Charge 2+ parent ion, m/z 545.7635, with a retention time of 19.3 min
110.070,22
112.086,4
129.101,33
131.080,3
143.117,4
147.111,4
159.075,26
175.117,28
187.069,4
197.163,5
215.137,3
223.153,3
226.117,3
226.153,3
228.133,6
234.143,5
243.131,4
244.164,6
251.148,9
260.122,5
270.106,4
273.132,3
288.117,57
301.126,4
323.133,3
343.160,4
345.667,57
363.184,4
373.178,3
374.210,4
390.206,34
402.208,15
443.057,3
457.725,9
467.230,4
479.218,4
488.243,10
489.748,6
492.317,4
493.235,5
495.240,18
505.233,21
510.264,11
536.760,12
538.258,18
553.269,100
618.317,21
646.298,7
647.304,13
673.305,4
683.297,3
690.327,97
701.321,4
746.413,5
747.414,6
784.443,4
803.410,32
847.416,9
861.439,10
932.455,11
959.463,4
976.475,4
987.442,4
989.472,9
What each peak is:
553.269 → y4
690.327 → y5
345.667 → y5^2
288.117 → b3
390.206 → y3
803.410 → y6
175.117 → y1
159.075 → b2
110.070 → imm. H
495.240 → y8^2
538.258 → b5
402.208 → y6^2
536.760 → parent-H2O^2
510.264 → a5
932.455 → y7
251.148 → internal LH
457.725 → y7-H2O^2
989.472 → y8
260.122 → a3
701.321 → b6
243.131 → internal EL
301.126 → internal HY
187.069 → internal GE
673.305 → y5-NH3
270.106 → b3-H2O
112.086 → imm. R-NH3
373.178 → y3-NH3
273.132 → internal HY-CO
223.153 → internal LH-CO
131.080 → a2
215.137 → internal EL-CO
ID: TGELHYSQR, very high
Mods: none
Chemical formula: C46H71N15O16
Share of listed intensity explained: 73%
Cleavages seen: 7 of 8
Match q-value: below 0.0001
From protein: histidine kinase (Fjoh_4842, A5FAC0)
Position in protein: 582-590
Order not fixed by the main ion series: S7-Q8
Probable co-eluting peptide: INDKLSQDR/2 at m/z 544.78, with b2 228.133, b3 343.160, y4 505.233, y5 618.317, y6 746.413, y7 861.439

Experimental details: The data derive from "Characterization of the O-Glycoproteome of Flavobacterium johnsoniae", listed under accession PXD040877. The sample was taken from Flavobacterium johnsoniae UW101. Sample conditions: strain: UW101; material: soluble fraction; extract: SDS-PAGE gel bands, trypsin digest. The peptides result from digestion with trypsin. Acquisition was done on Orbitrap Fusion Lumos.